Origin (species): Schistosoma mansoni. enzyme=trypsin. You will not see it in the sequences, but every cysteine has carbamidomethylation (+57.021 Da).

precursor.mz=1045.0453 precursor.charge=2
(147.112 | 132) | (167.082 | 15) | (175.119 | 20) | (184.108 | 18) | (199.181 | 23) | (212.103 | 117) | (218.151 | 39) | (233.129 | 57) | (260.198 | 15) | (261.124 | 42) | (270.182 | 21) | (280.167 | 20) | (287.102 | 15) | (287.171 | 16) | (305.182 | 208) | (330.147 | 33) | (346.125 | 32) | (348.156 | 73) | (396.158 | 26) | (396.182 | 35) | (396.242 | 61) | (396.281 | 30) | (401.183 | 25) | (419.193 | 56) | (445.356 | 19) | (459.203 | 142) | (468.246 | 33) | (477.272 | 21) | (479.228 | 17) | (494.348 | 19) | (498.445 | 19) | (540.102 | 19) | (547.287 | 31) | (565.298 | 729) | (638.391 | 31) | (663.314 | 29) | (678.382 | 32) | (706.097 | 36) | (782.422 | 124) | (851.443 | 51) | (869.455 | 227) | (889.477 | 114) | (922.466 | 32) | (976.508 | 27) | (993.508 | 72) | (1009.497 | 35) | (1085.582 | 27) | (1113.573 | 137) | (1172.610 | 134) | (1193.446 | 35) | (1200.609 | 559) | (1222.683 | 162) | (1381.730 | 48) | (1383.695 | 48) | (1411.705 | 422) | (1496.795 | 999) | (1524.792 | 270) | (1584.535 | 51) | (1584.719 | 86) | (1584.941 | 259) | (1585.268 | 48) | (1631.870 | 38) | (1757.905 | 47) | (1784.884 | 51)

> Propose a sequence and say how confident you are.
(ac)-MERPLLSPFSPNLPYSAK [0.99]

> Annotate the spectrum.
147.112 y1
218.151 y2
305.182 y3
468.246 y4
565.298 y5
678.382 y6
889.477 y8
976.508 y9
459.203 b3
782.422 b6
869.455 b7
1113.573 b9
1200.609 b10
1411.705 b12
1524.792 b13
287.171 y3-H2O
547.287 y5-H2O
851.443 b7-H2O
1085.582 a9
1172.610 a10
1496.795 a13
184.108 internal PN-CO
212.103 internal PN
233.129 internal PY-CO
261.124 internal PY
330.147 internal PYS-H2O
348.156 internal PYS
419.193 internal SPFS

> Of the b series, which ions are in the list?
b3, b6, b7, b9, b10, b12 and b13.

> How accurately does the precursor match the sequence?
Theoretical m/z 1045.0430; mass error +2.2 ppm.

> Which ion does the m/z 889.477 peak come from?
At m/z 889.477: y8, corresponding to the last 8 residues (PNLPYSAK), charge 1+.

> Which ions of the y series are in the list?
y1, y2, y3, y4, y5, y6, y8 and y9.